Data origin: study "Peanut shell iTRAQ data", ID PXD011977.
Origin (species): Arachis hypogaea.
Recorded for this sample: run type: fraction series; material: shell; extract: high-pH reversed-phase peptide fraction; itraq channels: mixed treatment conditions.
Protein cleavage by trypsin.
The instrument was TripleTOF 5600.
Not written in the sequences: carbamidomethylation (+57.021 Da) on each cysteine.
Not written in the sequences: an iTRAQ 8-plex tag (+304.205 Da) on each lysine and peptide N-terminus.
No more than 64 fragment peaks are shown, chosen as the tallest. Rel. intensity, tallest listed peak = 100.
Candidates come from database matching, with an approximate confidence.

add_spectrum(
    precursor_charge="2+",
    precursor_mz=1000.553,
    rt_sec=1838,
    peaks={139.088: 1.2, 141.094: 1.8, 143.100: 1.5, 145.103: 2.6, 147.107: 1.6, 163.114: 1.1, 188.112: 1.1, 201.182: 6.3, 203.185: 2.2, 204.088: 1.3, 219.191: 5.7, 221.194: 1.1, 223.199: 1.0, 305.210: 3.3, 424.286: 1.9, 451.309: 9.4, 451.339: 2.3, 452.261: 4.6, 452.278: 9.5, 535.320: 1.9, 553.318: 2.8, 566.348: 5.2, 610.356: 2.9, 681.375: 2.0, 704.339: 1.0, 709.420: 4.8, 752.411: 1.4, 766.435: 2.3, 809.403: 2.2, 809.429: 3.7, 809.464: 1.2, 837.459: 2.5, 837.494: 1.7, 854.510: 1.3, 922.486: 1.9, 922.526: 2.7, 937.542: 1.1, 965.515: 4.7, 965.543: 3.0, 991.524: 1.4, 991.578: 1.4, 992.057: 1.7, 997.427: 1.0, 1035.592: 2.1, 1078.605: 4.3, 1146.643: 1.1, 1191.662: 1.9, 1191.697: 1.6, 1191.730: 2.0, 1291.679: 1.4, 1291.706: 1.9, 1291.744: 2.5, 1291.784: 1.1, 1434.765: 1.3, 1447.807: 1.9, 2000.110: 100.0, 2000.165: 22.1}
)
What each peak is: y2+ +DK at 566.348; y3+ +D at 681.375; y4+ +A at 752.411; y5+ +G at 809.429; y6+ +L at 922.526; y7+ +I at 1035.592; y10+ +GAQ at 1291.706; y12+ +GV at 1447.807; b1+ +F at 452.278; b2+ +T at 553.318; b3+ +G at 610.356; b4+ +V at 709.420; b5+ +G at 766.435; b6+ +A at 837.494; b7+ +Q at 965.543; b8+ +I at 1078.605; b9+ +L at 1191.697; b12+ +GAD at 1434.765; y8-NH3+ at 1146.643; b2-H2O+ at 535.320; a1+ at 424.286; a7+ at 937.542; precursor-H2O++ at 991.578; precursor-NH3++ at 992.057; cleaved tag at 305.210
Leading candidate: FTGVGAQILGADDK
Assignment confidence: 99%
PTMs: only the fixed ones
Chemical formula: C75[13C]14H146N22[15N]2O27
Protein: Tocopherol cyclase (Ahy_A10g048154, A0A445B4E1)
Location: 295-308
Organism: Arachis hypogaea
Residues whose order the peaks leave open: D13-K14